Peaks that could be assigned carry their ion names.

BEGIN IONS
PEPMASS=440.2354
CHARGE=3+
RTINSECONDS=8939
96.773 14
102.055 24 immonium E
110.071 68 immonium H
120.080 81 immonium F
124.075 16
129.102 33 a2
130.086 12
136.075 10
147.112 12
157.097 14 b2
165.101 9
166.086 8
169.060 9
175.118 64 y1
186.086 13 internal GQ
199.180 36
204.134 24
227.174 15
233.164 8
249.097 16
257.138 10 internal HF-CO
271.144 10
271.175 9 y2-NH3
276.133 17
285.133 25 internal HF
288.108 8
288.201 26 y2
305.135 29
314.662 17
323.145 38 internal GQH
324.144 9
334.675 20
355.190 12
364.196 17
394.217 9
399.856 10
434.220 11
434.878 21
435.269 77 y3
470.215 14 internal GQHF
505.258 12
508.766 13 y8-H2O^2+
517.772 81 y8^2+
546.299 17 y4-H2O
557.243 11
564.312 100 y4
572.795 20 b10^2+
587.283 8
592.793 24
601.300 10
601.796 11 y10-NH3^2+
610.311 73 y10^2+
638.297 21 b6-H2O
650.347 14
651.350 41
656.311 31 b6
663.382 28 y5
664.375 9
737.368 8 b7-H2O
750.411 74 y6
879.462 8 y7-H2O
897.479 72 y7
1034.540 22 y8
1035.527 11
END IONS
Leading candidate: VGQHFSVEFIR
ID confidence: firm
Alternative assignments: nothing close
Formula: C61H91N17O16
Neutral mass: 1317.684 Da
Residues the ladder does not order: none

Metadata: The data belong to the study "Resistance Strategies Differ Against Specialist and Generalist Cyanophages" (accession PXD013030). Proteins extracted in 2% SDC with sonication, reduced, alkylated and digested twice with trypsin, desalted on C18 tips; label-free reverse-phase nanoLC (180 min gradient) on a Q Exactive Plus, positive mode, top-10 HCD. Sample details: organism: Synechococcus; treatment: cyanophage infection. The digesting enzyme was trypsin. Which fragmentation method? HCD.